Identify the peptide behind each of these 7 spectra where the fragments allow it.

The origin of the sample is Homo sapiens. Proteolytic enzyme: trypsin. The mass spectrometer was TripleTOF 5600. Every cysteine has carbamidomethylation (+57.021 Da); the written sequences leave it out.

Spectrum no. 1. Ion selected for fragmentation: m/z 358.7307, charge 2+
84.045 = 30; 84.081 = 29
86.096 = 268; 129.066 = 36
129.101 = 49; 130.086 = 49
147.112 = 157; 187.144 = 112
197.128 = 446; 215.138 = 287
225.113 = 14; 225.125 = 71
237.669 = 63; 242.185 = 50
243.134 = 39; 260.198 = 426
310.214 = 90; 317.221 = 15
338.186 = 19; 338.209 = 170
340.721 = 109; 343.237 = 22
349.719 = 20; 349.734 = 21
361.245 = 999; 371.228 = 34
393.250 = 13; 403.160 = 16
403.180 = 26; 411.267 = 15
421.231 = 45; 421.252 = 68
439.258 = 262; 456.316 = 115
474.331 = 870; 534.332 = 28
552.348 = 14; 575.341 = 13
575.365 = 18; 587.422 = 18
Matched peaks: nothing assigned
ID: none found
Measured neutral mass: 715.447 Da

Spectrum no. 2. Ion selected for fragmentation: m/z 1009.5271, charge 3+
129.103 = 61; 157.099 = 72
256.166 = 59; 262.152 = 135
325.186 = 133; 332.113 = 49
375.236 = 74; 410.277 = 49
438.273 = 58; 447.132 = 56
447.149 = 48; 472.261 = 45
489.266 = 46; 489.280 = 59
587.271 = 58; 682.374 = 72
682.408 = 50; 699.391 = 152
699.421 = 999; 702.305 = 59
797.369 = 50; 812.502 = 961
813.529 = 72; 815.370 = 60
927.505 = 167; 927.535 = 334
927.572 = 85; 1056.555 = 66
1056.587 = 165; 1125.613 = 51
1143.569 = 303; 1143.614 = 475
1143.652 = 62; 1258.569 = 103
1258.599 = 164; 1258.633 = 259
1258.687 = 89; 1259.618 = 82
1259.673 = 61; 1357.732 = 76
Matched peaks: nothing assigned
ID: unidentified
Measured neutral mass: 3025.559 Da

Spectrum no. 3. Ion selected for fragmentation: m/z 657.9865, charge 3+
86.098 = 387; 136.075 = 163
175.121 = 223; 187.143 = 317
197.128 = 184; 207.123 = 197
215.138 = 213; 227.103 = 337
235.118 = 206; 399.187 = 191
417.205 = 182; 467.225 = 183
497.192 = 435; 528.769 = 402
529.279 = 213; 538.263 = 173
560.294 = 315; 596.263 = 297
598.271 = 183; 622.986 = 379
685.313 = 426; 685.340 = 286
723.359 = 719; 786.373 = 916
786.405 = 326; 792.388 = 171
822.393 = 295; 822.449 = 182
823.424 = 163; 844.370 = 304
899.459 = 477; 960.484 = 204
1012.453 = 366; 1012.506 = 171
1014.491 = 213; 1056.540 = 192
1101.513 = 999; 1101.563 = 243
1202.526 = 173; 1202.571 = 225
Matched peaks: nothing assigned
ID: unidentified
Measured neutral mass: 1970.938 Da

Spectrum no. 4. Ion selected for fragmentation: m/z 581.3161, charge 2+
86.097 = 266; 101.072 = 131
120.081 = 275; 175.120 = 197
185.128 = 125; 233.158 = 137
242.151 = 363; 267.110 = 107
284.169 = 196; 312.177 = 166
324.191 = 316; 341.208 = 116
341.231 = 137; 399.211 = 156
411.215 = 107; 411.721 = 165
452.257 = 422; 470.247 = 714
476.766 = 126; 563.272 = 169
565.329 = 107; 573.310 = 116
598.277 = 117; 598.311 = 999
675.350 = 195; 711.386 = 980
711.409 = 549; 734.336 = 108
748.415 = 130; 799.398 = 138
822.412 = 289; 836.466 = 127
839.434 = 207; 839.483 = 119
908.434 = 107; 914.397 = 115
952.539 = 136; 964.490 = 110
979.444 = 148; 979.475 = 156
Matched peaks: nothing assigned
ID: none found
Measured neutral mass: 1160.618 Da

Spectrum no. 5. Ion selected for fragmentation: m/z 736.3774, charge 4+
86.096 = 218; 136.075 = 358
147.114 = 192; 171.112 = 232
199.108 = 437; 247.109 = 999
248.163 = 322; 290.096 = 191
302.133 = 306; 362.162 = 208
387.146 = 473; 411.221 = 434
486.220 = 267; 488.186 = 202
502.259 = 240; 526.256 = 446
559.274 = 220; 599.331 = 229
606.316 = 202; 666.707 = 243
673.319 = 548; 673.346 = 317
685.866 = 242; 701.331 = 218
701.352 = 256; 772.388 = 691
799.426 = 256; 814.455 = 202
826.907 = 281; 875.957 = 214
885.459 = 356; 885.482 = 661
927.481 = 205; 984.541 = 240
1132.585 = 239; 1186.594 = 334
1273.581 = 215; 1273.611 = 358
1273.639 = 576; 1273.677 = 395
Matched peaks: nothing assigned
ID: no reliable match
Measured neutral mass: 2941.480 Da

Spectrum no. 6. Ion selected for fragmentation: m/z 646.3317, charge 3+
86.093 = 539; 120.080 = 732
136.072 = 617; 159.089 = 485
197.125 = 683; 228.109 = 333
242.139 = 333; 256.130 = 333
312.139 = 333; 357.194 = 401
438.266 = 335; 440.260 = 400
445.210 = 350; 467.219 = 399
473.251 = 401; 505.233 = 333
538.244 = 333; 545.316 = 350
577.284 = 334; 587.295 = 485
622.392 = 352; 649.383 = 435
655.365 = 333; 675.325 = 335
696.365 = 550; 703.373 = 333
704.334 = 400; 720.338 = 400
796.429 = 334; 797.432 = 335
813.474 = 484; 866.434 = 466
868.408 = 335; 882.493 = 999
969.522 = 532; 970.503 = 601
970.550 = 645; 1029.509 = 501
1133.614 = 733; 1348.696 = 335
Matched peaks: nothing assigned
ID: no peptide assigned
Measured neutral mass: 1935.973 Da

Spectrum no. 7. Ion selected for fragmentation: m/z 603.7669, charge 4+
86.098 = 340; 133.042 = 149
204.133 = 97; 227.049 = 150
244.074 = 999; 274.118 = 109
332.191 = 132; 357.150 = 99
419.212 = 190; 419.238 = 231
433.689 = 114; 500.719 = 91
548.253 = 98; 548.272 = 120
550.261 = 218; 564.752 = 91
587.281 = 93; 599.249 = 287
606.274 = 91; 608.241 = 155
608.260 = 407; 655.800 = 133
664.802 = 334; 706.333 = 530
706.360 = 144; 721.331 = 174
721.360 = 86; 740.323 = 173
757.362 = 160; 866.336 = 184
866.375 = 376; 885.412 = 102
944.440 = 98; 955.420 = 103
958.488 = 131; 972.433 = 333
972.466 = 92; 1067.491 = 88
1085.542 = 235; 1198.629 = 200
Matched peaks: nothing assigned
ID: unidentified
Measured neutral mass: 2411.038 Da